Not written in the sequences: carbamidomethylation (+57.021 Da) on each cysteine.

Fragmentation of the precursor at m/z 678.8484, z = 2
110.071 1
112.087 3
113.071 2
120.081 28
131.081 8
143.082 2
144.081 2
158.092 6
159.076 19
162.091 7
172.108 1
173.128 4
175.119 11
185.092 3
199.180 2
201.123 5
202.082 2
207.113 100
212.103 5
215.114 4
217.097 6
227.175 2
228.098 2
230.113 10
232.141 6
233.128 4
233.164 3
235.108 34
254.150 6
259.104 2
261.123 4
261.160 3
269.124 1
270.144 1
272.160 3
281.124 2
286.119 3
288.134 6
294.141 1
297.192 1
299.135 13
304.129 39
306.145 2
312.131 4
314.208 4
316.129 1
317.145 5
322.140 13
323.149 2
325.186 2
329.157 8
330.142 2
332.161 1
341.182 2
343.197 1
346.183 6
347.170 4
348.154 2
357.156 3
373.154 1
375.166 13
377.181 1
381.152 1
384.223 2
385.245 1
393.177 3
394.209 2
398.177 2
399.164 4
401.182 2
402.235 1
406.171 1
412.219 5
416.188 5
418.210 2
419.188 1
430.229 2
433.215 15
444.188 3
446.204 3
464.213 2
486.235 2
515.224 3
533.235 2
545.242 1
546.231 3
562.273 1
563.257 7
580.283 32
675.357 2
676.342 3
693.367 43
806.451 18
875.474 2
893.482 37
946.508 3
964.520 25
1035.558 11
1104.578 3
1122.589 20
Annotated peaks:
imm R-NH3: 112.087
imm F: 120.081
int. SA-CO: 131.081
int. AA: 143.082
y1-NH3: 158.092
int. SA: 159.076
int. SI-CO: 173.128
y1: 175.119
int. II-CO: 199.180
int. SI: 201.123
int. SN: 202.082
a2: 207.113
int. SAA-H2O: 212.103
y2-NH3: 215.114
b2-H2O: 217.097
int. II: 227.175
int. SAA: 230.113
y2: 232.141
int. IF-CO: 233.164
b2: 235.108
int. ASI-H2O: 254.150
int. SNG: 259.104
int. IF: 261.160
int. ASI: 272.160
int. FSA-H2O: 288.134
a3: 294.141
b3-H2O: 304.129
int. FSA: 306.145
int. SII: 314.208
int. SAAS: 317.145
b3: 322.140
y3-NH3: 329.157
int. AASI: 343.197
y3: 346.183
b4-H2O: 375.166
int. FSAA: 377.181
int. ASII: 385.245
b4: 393.177
int. FSNG: 406.171
y4-NH3: 416.188
y4: 433.215
b5-H2O: 446.204
b5: 464.213
b6-H2O: 533.235
y5-H2O: 562.273
y5-NH3: 563.257
y5: 580.283
y6-H2O: 675.357
y6-NH3: 676.342
y6: 693.367
y7: 806.451
y8-H2O: 875.474
y8: 893.482
y9-H2O: 946.508
y9: 964.520
y10: 1035.558
y11-H2O: 1104.578
y11: 1122.589
Hits:
#1 SFSAASIIFSNGR | secure
Modifications: none
Elemental formula: C60H93N17O19
Share of listed intensity explained: 85%
From protein: Low-density lipoprotein receptor-related protein 2 (Lrp2, A2ARV4)
Position in protein: 389-401
Protein's organism: Mus musculus

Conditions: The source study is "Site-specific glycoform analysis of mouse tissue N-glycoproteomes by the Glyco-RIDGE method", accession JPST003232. Organism(s): Mus musculus. Sample details: material: kidney. Protease for the digest: trypsin. Instrument of acquisition: LTQ Orbitrap Velos.